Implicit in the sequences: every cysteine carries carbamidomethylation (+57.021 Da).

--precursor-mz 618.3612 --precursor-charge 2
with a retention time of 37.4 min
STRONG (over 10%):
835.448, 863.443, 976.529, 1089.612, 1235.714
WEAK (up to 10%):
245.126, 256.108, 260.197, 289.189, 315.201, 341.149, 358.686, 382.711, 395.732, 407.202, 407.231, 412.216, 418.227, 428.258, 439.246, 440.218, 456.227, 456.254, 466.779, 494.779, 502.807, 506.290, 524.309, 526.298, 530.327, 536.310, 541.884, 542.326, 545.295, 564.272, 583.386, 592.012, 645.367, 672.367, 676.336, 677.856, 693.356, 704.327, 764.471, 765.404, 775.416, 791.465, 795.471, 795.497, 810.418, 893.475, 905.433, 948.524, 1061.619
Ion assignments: 260.197 y2 +LK | 526.298 y8^2 | 456.254 b4 | 358.686 b6^2 +YP | 863.443 b7 +F | 976.529 b8 +L | 1089.612 b9 +L | 536.310 b9-18^2 | 428.258 a4 | 835.448 a7 | 948.524 a8 | 1061.619 a9 | 1235.714 prec
Peptide: ALDRYPFLLK (prob. 99%)
PTMs: none
Elemental formula: C60H94N14O14
Theoretical neutral mass: 1234.7074 Da
Precursor mass error: +0.4 ppm
Matched intensity: 71%
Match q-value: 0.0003
Order taken from the database: A1-L2, D3-R4, Y5-P6
Likely interfering peptide: EVLTVFQEAAK (2+), giving 289.189 y3 | 418.227 y4 | 693.356 y6 | 893.475 y8

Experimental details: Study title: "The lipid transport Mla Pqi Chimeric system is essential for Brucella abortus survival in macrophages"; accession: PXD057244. Taxon: Brucella abortus. Conditions of this sample: material: cell lysate; extract: Strep-tag affinity pull-down of MpcA (MagStrep XT beads). Digestion enzyme: trypsin. The instrument used was timsTOF Pro.